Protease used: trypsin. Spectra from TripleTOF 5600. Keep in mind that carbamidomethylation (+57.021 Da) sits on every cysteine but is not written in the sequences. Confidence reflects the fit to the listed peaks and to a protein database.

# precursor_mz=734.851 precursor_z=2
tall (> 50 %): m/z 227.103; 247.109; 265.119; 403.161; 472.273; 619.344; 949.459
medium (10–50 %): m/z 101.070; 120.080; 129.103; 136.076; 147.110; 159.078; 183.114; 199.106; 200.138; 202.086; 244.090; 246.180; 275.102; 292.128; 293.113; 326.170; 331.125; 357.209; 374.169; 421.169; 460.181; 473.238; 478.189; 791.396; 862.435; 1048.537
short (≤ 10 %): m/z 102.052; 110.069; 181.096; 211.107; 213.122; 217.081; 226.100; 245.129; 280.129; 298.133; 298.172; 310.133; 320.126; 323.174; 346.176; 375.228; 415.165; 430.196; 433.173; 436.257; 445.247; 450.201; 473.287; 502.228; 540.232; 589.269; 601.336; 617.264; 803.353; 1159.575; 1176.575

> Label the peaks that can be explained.
y1 +K 147.110, y2 +V 246.180, y3 +E 375.228, y4 +P 472.273, y5 +F 619.344, y7 +GD 791.396, y8 +A 862.435, y9 +S 949.459, y10 +V 1048.537, y11 +Q 1176.575, b2 +EY 293.113, b3 +Q 421.169, y1-H2O 129.103, y3-H2O 357.209, y5-H2O 601.336, y11-NH3 1159.575, b2-H2O 275.102, b3-H2O 403.161, b4-H2O 502.228, b5-H2O 589.269, a2 265.119, SA internal 159.078, PE-CO internal 199.106, PE internal 227.103, AGD internal 244.090, FP internal 245.129, YQ internal 292.128, PEV internal 326.170, SAGD internal 331.125, FPE internal 374.169, FPEV internal 473.238, Q immonium 101.070, F immonium 120.080, Y immonium 136.076

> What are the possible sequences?
EYQVSAGDFPEVK, probability 0.99